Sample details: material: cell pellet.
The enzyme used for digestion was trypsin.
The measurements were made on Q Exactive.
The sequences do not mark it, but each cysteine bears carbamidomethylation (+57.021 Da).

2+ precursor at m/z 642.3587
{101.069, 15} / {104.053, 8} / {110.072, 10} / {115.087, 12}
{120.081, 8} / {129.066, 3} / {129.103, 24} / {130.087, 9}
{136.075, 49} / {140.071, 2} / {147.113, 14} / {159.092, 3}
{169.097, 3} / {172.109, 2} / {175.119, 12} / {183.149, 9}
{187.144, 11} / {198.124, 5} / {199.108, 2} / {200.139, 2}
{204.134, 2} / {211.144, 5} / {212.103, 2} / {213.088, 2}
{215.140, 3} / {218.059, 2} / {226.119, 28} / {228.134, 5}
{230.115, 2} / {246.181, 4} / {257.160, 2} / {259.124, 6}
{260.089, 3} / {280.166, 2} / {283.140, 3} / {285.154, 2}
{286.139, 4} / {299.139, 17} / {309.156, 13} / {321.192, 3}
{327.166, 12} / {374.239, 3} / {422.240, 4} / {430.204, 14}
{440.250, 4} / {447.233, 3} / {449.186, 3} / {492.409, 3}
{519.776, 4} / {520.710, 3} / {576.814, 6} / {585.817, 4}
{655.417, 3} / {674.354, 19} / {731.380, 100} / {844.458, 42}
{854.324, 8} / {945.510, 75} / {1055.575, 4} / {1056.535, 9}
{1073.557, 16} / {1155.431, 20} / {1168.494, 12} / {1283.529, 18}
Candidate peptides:
#1 LPQTIGGGIGQSR: 99%
Formula: C54H94N18O18; Precursor error: +2.7 ppm; Matched intensity: 61%; Bonds covered: 8 of 12; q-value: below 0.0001; Measured neutral mass: 1282.703 Da; Order not fixed by the main ion series: G7-I9, G10-S12
Fragment assignments: 731.380 (y8+); 945.510 (y10+); 844.458 (y9+); 226.119 (int. PQ); 674.354 (y7+); 1073.557 (y11+); 101.069 (imm Q); 430.204 (y4-NH3+); 309.156 (int. PQT-H2O); 327.166 (int. PQT); 175.119 (y1+); 187.144 (int. TI-CO); 1056.535 (y11-NH3+); 183.149 (a2+); 576.814 (y12-H2O++); 211.144 (b2+); 198.124 (int. PQ-CO); 228.134 (int. IGG); 422.240 (b4-H2O+); 585.817 (y12++); 1055.575 (y11-H2O+); 440.250 (b4+); 321.192 (b3-H2O+); 447.233 (y4+); 215.140 (int. TI); 212.103 (int. QT-H2O); 285.154 (int. IGGG); 230.115 (int. QT)